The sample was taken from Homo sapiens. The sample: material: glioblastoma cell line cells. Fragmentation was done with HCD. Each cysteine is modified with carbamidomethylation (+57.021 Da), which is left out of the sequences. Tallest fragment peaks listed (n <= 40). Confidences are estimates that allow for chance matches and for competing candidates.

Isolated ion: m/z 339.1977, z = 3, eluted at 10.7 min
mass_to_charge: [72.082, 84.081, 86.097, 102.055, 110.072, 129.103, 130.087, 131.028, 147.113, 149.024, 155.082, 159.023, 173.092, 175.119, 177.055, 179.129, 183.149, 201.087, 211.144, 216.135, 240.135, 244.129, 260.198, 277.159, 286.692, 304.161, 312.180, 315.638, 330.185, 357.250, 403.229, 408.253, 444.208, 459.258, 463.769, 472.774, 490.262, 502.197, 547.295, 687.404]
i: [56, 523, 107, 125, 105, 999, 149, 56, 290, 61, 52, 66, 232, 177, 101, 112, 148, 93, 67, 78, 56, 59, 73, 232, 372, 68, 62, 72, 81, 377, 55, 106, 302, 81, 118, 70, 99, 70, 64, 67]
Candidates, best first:
* AEKDSKPIK (99%)
Mass error: +0.3 ppm | Matched intensity: 75% | Source protein: Threonine--tRNA ligase 1, cytoplasmic (TARS1, P26639) | Location: 76-84 | Stretches of unproven order: S5-K6
Fragment matches: 147.113 (y1) | 260.198 (y2) | 357.250 (y3) | 179.129 (y3²⁺) | 286.692 (y5²⁺) | 687.404 (y6) | 408.253 (y7²⁺) | 472.774 (y8²⁺) | 201.087 (b2) | 444.208 (b4) | 129.103 (y1-H2O) | 130.087 (y1-NH3) | 463.769 (y8-H2O²⁺) | 173.092 (a2) | 183.149 (PI-CO internal) | 211.144 (PI internal) | 216.135 (SK internal) | 244.129 (KD internal) | 459.258 (KDSK internal) | 84.081 (K-NH3 immonium) | 86.097 (L/I immonium) | 102.055 (E immonium)